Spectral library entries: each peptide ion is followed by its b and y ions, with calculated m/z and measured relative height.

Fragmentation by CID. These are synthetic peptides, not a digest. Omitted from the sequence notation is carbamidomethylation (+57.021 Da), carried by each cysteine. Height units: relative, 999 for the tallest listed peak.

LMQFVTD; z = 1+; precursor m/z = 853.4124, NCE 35
* 373.190 -> 70 "b(3)"
* 481.229 -> 40 "y(4)"
* 520.259 -> 130 "b(4)"
* 609.288 -> 100 "y(5)"
* 619.327 -> 999 "b(5)"
* 720.375 -> 480 "b(6)"
* 740.328 -> 30 "y(6)"

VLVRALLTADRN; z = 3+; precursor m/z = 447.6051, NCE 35
* 213.160 -> 169 "b(2)"
* 234.668 -> 34 "b(4) 2+"
* 238.117 -> 34 "y(4) 2+"
* 289.162 -> 305 "y(2)"
* 312.228 -> 135 "b(3)"
* 326.729 -> 169 "b(6) 2+"
* 345.182 -> 102 "y(6) 2+"
* 383.271 -> 406 "b(7) 2+"
* 401.725 -> 34 "y(7) 2+"
* 404.189 -> 305 "y(3)"
* 433.795 -> 271 "b(8) 2+"
* 437.243 -> 51 "y(8) 2+"
* 469.313 -> 85 "b(9) 2+"
* 475.226 -> 322 "y(4)"
* 515.294 -> 34 "y(9) 2+"
* 526.827 -> 68 "b(10) 2+"
* 539.366 -> 51 "b(5)"
* 564.828 -> 999 "y(10) 2+"
* 576.274 -> 474 "y(5)"
* 604.877 -> 51 "b(11) 2+"
* 621.370 -> 102 "y(11) 2+"
* 652.450 -> 119 "b(6)"
* 689.358 -> 102 "y(6)"
* 765.535 -> 169 "b(7)"

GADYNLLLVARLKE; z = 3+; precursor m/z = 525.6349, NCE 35
* 244.093 -> 20 "b(3)"
* 414.769 -> 10 "y(7) 2+"
* 471.311 -> 20 "y(8) 2+"
* 584.874 -> 50 "y(10) 2+"
* 666.406 -> 170 "y(11) 2+"
* 714.422 -> 20 "b(13) 2+"
* 715.446 -> 40 "y(6)"
* 723.919 -> 999 "y(12) 2+"

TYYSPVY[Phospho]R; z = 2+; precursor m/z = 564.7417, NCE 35
* 175.119 -> 10 "y(1)"
* 265.118 -> 370 "b(2)"
* 307.639 -> 60 "y(4) 2+"
* 418.149 -> 20 "y(2)"
* 428.182 -> 250 "b(3)"
* 432.686 -> 230 "y(6) 2+"
* 514.218 -> 30 "y(7) 2+"
* 515.214 -> 190 "b(4)"
* 517.217 -> 30 "y(3)"
* 614.270 -> 480 "y(4)"
* 701.302 -> 649 "y(5)"
* 711.335 -> 10 "b(6)"
* 864.365 -> 999 "y(6)"
* 954.365 -> 20 "b(7)"